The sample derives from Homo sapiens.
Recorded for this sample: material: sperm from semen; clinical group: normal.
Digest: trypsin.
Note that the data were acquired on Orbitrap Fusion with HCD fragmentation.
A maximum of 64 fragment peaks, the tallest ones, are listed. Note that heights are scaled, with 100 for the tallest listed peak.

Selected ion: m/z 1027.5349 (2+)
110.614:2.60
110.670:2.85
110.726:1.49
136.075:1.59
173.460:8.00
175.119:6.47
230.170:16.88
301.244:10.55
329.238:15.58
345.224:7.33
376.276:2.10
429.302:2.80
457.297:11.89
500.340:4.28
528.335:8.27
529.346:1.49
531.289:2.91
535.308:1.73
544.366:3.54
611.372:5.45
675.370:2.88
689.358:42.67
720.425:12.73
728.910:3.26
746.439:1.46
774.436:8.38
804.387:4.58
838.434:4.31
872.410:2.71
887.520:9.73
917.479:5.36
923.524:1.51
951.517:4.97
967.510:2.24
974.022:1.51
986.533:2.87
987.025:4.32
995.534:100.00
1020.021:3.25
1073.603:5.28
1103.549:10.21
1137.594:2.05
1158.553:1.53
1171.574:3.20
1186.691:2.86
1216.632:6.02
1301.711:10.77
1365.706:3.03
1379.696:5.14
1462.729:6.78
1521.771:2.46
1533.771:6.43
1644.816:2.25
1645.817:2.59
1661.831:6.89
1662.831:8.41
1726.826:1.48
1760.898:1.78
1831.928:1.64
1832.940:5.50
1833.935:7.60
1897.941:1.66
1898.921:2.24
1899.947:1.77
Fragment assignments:
175.12,y1
345.22,y3
531.29,y5
689.36,y7
804.39,y8
1103.55,y10
1216.63,y11
1379.70,y12
329.24,b1
457.30,b2
528.34,b3
675.37,b4
838.43,b5
951.52,b6
1137.59,b7
1365.71,b9
1462.73,y13-CH4SO
1533.77,y14-CH4SO
1661.83,y15-CH4SO
611.37,b4-CH4SO
774.44,b5-CH4SO
887.52,b6-CH4SO
1073.60,b7-CH4SO
1301.71,b9-CH4SO
301.24,a1
429.30,a2
500.34,a3
923.52,a6
995.53,precursor-CH4SO++
136.08,Y immonium
230.17,intact tag
1662.83,y15-CH4SO isotope
Potential peptides:
- [TMT6plex]-VQAM[Oxidation]YIWIDGTGEGLR (prob. 0.99)
Formula: C89[13C]4H145N22[15N]O27S
Calculated mass: 2053.0506 Da
Precursor mass error: +2.3 ppm
Share of listed intensity explained: 77%
Bond coverage: 12 of 15
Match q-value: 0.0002
Organism: Homo sapiens
Observed mass: 2053.055 Da
Order not fixed by the main ion series: G10-T11, G12-E13, G14-L15